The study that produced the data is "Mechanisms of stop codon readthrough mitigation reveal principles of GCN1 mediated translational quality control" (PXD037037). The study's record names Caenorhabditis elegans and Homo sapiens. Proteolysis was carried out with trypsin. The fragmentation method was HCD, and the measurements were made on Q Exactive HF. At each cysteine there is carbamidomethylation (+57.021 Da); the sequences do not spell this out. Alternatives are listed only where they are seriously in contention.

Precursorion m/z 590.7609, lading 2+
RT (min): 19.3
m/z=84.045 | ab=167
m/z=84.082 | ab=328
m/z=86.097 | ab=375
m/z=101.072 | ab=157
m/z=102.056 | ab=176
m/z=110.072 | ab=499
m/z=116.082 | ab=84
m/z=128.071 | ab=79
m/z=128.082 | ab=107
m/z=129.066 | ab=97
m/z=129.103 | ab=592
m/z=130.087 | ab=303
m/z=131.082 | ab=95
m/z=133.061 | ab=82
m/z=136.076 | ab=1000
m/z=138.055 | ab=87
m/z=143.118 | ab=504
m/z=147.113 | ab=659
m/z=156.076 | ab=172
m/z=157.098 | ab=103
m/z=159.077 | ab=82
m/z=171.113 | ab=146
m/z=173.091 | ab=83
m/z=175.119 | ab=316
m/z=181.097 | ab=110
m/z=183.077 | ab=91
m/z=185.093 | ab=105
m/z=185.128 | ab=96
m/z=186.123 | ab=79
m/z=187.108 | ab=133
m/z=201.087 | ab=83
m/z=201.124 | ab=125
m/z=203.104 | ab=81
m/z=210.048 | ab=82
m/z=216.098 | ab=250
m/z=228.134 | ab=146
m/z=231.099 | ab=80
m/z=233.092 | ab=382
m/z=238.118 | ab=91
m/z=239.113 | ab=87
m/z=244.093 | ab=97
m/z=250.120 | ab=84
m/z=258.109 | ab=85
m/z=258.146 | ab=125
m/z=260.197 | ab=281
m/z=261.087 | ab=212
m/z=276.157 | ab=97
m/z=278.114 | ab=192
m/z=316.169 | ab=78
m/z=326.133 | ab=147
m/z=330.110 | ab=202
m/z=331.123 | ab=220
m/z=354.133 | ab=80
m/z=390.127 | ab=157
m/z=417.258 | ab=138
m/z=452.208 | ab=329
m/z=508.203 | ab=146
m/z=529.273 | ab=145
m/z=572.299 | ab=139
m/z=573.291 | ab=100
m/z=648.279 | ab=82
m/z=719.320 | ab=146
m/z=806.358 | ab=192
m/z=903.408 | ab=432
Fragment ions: 147.113 = y1; 276.157 = y2; 648.279 = y5; 719.320 = y6; 806.358 = y7; 903.408 = y8; 452.208 = y8^2; 278.114 = b2; 129.103 = y1-18; 130.087 = y1-17; 258.146 = y2-18; 261.087 = b2-17; 250.120 = a2; 84.045 = immonium E-18; 84.082 = immonium K-17; 102.056 = immonium E; 136.076 = immonium Y
First choice: YNPSANEEEK
How sure: 99%
Runners-up: none in contention
Elemental formula: C49H73N13O21
Precursor error: +2.4 ppm
Explained intensity: 42%
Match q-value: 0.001
Protein: XPA C-terminal domain-containing protein (xpa-1, Q21302)
Species: Caenorhabditis elegans
Order not fixed by the main ion series: Y1-N2, N6-E8